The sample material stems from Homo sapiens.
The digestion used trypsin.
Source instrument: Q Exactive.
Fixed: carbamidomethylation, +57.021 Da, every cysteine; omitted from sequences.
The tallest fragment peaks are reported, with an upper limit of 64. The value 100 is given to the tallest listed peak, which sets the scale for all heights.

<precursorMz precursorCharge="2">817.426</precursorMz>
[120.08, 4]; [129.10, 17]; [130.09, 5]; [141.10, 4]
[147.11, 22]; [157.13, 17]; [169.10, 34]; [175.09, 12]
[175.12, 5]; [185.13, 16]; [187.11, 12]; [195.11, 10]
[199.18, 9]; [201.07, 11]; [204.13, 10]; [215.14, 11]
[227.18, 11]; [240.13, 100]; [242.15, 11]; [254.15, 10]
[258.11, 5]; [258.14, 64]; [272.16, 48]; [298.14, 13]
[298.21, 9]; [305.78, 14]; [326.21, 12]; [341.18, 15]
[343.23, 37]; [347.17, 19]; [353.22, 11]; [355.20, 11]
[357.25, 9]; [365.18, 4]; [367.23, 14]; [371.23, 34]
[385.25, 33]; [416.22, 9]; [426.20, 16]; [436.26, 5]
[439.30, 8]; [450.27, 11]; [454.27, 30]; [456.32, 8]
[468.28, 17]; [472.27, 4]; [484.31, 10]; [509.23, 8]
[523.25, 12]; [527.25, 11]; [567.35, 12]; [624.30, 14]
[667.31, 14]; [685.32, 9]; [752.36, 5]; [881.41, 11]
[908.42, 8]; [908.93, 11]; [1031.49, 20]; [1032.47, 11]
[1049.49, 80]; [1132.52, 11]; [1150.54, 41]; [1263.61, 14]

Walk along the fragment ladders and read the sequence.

The precursor has m/z 817.426 and charge 2+, which gives a neutral mass of 1632.837 Da.

Series: y; read from: C-terminus; start: water plus a proton (19.018):
y1 147.11: +128.09 = K
y 365.18: +218.07 = maybe A + M(+15.99), or M + S; order not shown
y 523.25: +158.07 = maybe A + S, or G + T; order not shown
y 624.30: +101.05 = T
y 752.36: +128.06 = Q
y 881.41: +129.05 = E
y 1049.49: +168.08 = maybe A + P; order not shown
y 1150.54: +101.05 = T
y 1263.61: +113.07 = L/I
Gap from the last y ion to MH+: 370.23 = an open gap

Series: b; read from: N-terminus; start: a proton (1.007):
b2 187.11: +186.10 = maybe S + V; order not shown
b3 258.14: +71.03 = A
b4 371.23: +113.09 = L/I
b5 484.31: +113.08 = L/I

So far the sequence reads <186.10>ALLT<168.08>EQT<158.07><218.07>K, with masses in place of the unread parts. Each L may be isoleucine.

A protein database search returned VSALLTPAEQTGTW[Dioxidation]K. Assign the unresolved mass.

VS weighs 186.100, for the gap of 186.10.
PA weighs 168.090, for the gap of 168.08.
GT weighs 158.069, for the gap of 158.07.
W[Dioxidation] weighs 218.069, for the gap of 218.07.
The whole peptide comes to 1632.836 Da, against 1632.837 measured.

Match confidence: 0.90
Peak assignments:
- 147.11: y1
- 365.18: y2
- 523.25: y4
- 624.30: y5
- 752.36: y6
- 881.41: y7
- 1049.49: y9
- 1150.54: y10
- 1263.61: y11
- 187.11: b2
- 258.14: b3
- 371.23: b4
- 484.31: b5
- 129.10: y1-18
- 130.09: y1-17
- 347.17: y2-18
- 1031.49: y9-18
- 1132.52: y10-18
- 169.10: b2-18
- 240.13: b3-18
- 353.22: b4-18
- 567.35: b6-18
- 343.23: a4
- 456.32: a5
- 157.13: internal-AL-28
- 185.13: internal-AL
- 199.18: internal-LL-28
- 215.14: internal-LT
- 227.18: internal-LL
- 254.15: internal-SAL-18
- 272.16: internal-SAL
- 298.14: internal-PAE
- 298.21: internal-ALL
- 385.25: internal-SALL
- 426.20: internal-PAEQ
- 527.25: internal-PAEQT